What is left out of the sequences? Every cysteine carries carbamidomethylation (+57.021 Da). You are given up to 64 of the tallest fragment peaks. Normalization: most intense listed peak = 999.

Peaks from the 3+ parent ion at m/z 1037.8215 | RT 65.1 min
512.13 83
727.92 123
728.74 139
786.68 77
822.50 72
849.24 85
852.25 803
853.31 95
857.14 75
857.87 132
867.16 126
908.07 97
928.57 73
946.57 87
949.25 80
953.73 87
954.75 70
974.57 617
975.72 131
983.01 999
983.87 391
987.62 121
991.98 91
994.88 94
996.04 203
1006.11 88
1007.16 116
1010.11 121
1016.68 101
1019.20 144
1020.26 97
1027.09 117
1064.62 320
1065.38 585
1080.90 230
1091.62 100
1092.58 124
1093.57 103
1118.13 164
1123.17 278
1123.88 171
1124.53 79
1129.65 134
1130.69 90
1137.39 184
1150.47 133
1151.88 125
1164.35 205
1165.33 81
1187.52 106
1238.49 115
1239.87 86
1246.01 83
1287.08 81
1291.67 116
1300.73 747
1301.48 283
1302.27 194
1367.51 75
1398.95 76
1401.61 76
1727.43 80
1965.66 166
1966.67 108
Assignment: ESVPVPEEPEAPPASVEETPEETIYEEK 90%
Modifications: none | Monoisotopic mass: 3110.4343 Da | Mass error: +2.7 ppm | Bonds covered: 9 of 27 | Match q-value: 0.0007 | Neutral mass: 3110.443 Da | Order not fixed by the main ion series: E1-V3, P4-V5, P6-E7, P9-E10, P12-E17, P20-K28
Assigned peaks:
- 1137.39: y9
- 1238.49: y10
- 1367.51: y11
- 974.57: y17++
- 1010.11: y18++
- 1123.17: y20++
- 1187.52: y21++
- 1300.73: y23++
- 1398.95: y25++
- 512.13: b5
- 867.16: b8
- 1164.35: b11
- 987.62: b19++
- 1291.67: y23-H2O++
- 849.24: b8-H2O
- 928.57: b18-H2O++
- 1401.61: a14
- 1065.38: y19-H2O++ or a10
- 1165.33: b11 iso1

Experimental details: Proteins were proteolysed with trypsin. The data were collected using CID fragmentation. Fragment m/z values are accurate only to about 0.5.